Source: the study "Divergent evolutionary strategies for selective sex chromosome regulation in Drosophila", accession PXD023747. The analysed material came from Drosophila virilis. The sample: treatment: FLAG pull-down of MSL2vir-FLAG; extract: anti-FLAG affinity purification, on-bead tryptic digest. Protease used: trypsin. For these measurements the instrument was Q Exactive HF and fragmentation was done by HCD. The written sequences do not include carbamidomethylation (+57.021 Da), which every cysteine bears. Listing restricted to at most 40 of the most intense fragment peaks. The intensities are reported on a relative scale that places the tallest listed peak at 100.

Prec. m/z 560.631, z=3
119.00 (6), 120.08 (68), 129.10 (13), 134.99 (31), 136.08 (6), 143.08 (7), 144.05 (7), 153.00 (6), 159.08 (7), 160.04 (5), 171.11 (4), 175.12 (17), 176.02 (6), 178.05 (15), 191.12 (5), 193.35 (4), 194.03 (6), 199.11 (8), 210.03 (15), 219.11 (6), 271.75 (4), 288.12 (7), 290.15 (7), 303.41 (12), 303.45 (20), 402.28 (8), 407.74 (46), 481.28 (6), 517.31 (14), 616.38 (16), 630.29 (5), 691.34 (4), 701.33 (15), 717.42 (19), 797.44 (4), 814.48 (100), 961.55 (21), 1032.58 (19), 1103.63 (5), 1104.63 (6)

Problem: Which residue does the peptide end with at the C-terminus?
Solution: Arginine (R).

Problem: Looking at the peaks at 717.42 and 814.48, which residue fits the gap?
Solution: The separation is 97.06, consistent with proline (P) at residue mass 97.05.

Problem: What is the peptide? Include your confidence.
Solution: AATGEFAAFPTVDVKR
Match probability: 0.99

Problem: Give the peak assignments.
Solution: 120.08 = Imm-F, 143.08 = b2+, 159.08 = int. TG, 171.11 = int. PT-CO, 175.12 = y1+, 191.12 = int. FA-CO, 199.11 = int. PT, 219.11 = int. FA, 288.12 = int. TGE, 290.15 = int. FAA, 402.28 = y3+, 407.74 = y7++, 481.28 = y8++, 517.31 = y4+, 616.38 = y5+, 630.29 = b7-H2O+, 701.33 = b8-H2O+, 717.42 = y6+, 814.48 = y7+, 961.55 = y8+, 1032.58 = y9+, 1103.63 = y10+, 1104.63 = y10+ iso1